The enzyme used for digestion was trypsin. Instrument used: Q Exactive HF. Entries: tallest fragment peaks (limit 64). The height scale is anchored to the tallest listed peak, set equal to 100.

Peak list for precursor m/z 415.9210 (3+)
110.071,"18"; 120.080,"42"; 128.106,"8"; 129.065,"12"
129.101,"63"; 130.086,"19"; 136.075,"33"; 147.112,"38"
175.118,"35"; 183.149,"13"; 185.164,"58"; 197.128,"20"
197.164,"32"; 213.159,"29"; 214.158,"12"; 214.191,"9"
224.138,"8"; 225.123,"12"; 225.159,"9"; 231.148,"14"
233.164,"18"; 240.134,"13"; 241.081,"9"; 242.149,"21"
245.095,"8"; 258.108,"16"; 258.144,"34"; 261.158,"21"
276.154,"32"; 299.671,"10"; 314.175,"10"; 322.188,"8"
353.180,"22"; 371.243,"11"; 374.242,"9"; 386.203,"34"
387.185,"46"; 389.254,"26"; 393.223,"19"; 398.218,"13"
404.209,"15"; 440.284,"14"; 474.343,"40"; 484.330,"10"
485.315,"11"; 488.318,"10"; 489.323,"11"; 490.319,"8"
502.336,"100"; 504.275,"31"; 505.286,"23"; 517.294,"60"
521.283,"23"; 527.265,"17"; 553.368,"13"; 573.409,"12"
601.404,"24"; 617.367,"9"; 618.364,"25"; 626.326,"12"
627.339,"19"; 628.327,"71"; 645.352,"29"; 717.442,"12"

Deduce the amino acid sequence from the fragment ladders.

The precursor appears at m/z 415.9210 with charge 3+; its neutral mass is 1244.741 Da.

In the y series, reading runs from the C-terminus and begins at water plus a proton (19.018):
y1 147.112: +128.094 = K
y2 276.154: +129.042 = E
y3 404.209: +128.055 = Q
y4 517.294: +113.085 = L/I
y5 645.352: +128.058 = Q
From the final y ion to the full peptide (MH+): 600.40 = a gap, not read here

b ladder (N-terminus first), start = proton (1.007):
b? 389.254: +388.247 = a gap, not read here
b? 502.336: +113.082 = L/I
b? 601.404: +99.068 = V

The steps fix [388.247 Da]LVQLQEK, where a mass stands for residues that they leave open. L is written for L/I.

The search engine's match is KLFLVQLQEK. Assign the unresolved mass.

The gap of 388.247 is KLF, calculated 388.247.
Its calculated mass is 1244.749 Da, and the precursor gives 1244.741.

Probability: 0.90
Annotated peaks:
| m/z | ion |
|---|---|
| 147.112 | y1 |
| 276.154 | y2 |
| 404.209 | y3 |
| 517.294 | y4 |
| 645.352 | y5 |
| 389.254 | b3 |
| 502.336 | b4 |
| 601.404 | b5 |
| 129.101 | y1-18 |
| 130.086 | y1-17 |
| 258.144 | y2-18 |
| 386.203 | y3-18 |
| 387.185 | y3-17 |
| 627.339 | y5-18 |
| 628.327 | y5-17 |
| 314.175 | y5-18^2 |
| 225.159 | b2-17 |
| 371.243 | b3-18 |
| 484.330 | b4-18 |
| 214.191 | a2 |
| 474.343 | a4 |
| 573.409 | a5 |
| 185.164 | internal LV-28 |
| 213.159 | internal LV |
| 233.164 | internal LF-28 |
| 242.149 | internal QL |
| 258.108 | internal QE |
| 261.158 | internal LF |
| 374.242 | internal LFL |
| 120.080 | immonium F |